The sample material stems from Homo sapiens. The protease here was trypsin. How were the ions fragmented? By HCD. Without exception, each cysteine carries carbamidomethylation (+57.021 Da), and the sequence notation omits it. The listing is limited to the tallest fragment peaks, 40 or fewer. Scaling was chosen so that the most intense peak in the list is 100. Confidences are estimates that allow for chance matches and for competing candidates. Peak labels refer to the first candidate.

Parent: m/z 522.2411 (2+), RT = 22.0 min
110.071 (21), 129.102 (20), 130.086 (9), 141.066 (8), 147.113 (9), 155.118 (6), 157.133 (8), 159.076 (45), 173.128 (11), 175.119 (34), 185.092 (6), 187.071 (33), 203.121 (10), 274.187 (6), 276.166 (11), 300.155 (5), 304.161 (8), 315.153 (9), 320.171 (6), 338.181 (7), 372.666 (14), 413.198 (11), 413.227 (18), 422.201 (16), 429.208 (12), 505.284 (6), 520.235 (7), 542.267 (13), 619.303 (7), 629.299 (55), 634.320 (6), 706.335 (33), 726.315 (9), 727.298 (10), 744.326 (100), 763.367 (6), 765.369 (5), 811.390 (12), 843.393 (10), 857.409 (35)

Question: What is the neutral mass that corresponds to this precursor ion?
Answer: The m/z less the proton mass (1.00728), all multiplied by 2, is 1042.468 Da.

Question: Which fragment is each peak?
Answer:
m/z 110.071: H immonium
m/z 159.076: a2
m/z 175.119: y1
m/z 187.071: b2
m/z 276.166: y2
m/z 300.155: b3
m/z 315.153: y5++
m/z 372.666: y6++
m/z 413.227: y3
m/z 429.208: y7++
m/z 542.267: y4
m/z 629.299: y5
m/z 726.315: y6-H2O
m/z 727.298: y6-NH3
m/z 744.326: y6
m/z 857.409: y7

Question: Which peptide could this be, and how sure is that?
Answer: DALDSEHTR (0.99)

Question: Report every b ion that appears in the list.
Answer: b2 and b3.

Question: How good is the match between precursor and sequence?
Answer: Expected m/z 522.2413; deviation -0.3 ppm.